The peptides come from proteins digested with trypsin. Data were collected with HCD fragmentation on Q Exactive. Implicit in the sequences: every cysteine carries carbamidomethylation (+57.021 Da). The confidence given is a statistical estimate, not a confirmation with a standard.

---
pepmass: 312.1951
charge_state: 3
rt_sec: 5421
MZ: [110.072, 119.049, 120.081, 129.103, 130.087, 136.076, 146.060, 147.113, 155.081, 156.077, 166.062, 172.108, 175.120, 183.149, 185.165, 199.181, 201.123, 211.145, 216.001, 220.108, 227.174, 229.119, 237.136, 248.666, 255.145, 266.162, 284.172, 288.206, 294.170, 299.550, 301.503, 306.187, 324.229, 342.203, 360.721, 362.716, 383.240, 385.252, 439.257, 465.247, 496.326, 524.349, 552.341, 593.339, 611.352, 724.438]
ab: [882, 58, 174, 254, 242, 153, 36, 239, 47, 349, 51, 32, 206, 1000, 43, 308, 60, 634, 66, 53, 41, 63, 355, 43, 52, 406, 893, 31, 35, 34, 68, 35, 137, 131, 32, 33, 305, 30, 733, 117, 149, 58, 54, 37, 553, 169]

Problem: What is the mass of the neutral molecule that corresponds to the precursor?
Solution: The expression (m/z − 1.00728) × 3 evaluates to 933.563 Da.

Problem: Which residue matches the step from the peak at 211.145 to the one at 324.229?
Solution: Here the gap is 113.084, a match for leucine or isoleucine (L/I) with its residue mass of 113.084.

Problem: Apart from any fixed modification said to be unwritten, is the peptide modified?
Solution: Negative.

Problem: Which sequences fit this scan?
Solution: PIIDLVHK - probable; PILDLVHK - outside chance
Mass alone cannot separate the I and L versions.

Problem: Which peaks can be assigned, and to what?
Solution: y1 +K 147.113 | y2 +H 284.172 | y3 +V 383.240 | y4 +L 496.326 | y4^2 248.666 | y5 +D 611.352 | y6 +I 724.438 | b2 +PI 211.145 | b3 +I 324.229 | b4 +D 439.257 | b5 +L 552.341 | y1-H2O 129.103 | y1-NH3 130.087 | y2-H2O 266.162 | y5-H2O 593.339 | a2 183.149 | a5 524.349 | int II-CO 199.181 | int ID-CO 201.123 | int II 227.174 | int ID 229.119 | int VH 237.136 | int IID 342.203 | int DLVH 465.247 | Imm-H 110.072